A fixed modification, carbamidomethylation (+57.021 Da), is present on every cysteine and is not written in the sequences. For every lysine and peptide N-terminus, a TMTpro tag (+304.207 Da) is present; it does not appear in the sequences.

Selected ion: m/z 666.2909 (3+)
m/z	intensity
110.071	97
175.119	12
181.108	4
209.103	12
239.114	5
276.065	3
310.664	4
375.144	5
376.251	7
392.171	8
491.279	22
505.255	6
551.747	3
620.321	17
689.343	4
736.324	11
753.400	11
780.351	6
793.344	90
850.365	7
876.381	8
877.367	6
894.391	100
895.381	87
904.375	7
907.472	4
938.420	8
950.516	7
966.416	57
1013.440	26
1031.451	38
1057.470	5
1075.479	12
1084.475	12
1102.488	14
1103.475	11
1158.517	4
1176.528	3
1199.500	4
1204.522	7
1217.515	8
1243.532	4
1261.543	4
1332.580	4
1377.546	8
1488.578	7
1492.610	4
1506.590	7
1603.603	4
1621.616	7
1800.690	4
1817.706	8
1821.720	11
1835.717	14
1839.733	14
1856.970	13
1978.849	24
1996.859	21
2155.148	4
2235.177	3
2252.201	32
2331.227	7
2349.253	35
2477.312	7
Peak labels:
175.119 → y1
392.171 → y3
505.255 → y4
736.324 → y6
793.344 → y7
894.391 → y8
1031.451 → y9
1102.488 → y10
551.747 → y10(2+)
1217.515 → y11
1377.546 → y12
1506.590 → y13
1621.616 → y14
376.251 → b1
491.279 → b2
620.321 → b3
780.351 → b4
895.381 → b5
966.416 → b6
1103.475 → b7
1204.522 → b8
1261.543 → b9
1332.580 → b10
1492.610 → b11
375.144 → y3-NH3
876.381 → y8-H2O
1013.440 → y9-H2O
1084.475 → y10-H2O
1199.500 → y11-H2O
1488.578 → y13-H2O
1603.603 → y14-H2O
877.367 → b5-H2O
1243.532 → b9-H2O
938.420 → a6
1075.479 → a7
1176.528 → a8
1996.859 → parent
181.108 → int(AH-CO)
209.103 → int(AH)
239.114 → int(HT)
276.065 → int(CD)
110.071 → H immonium
Suggested sequence: ADECDAHTGACLGCR
Probability correct: 99%
Other candidates: none found
Mods: only the fixed ones; Chemical formula: C71[13C]7H126N24[15N]2O29S3; Calculated monoisotopic mass: 1995.8522 Da; Share of listed intensity explained: 77%; Cleavages seen: 13 of 14; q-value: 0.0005; Protein's organism: Rattus norvegicus

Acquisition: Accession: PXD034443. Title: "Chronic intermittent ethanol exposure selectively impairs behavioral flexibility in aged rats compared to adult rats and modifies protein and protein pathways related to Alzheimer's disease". Material from Rattus norvegicus was analysed. Protease: trypsin. Note that the instrument was Q Exactive HF.